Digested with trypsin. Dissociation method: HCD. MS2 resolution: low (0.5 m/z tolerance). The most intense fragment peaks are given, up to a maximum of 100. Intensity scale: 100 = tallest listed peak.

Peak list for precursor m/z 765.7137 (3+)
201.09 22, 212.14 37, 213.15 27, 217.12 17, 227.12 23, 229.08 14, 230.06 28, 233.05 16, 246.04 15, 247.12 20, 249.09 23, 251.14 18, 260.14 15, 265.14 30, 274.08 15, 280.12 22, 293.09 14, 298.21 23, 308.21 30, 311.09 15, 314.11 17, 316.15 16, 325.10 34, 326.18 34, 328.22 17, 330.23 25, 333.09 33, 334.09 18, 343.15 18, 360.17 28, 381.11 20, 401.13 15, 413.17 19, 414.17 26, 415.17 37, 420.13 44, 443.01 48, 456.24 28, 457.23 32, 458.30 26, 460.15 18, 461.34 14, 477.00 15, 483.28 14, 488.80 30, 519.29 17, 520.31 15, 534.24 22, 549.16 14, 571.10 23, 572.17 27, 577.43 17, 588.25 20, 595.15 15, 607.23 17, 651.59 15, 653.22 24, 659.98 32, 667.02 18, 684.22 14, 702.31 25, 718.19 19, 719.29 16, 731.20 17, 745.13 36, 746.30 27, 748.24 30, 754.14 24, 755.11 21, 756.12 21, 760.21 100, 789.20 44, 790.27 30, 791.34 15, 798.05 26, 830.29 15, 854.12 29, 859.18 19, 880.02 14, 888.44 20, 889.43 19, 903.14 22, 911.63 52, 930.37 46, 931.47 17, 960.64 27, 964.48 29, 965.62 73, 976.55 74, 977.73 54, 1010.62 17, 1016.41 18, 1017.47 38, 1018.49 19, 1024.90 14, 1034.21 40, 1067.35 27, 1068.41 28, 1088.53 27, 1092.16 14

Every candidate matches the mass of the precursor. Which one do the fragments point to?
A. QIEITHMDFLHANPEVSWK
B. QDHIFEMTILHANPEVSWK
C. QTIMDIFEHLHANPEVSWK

QTIMDIFEHLHANPEVSWK, option C.

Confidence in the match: 0.99
What each peak is:
mz,ion
230.06,b2+
325.10,b3-H2O+ or y5++
333.09,y2+
343.15,b3+
420.13,y3+
519.29,y4+
534.24,y9++
572.17,b5-NH3+
684.22,b6-H2O+
702.31,b6+
745.13,y6+
854.12,y14++
859.18,y7+
911.63,y15++
930.37,y8+
931.47,y8+ isotope
1067.35,y9+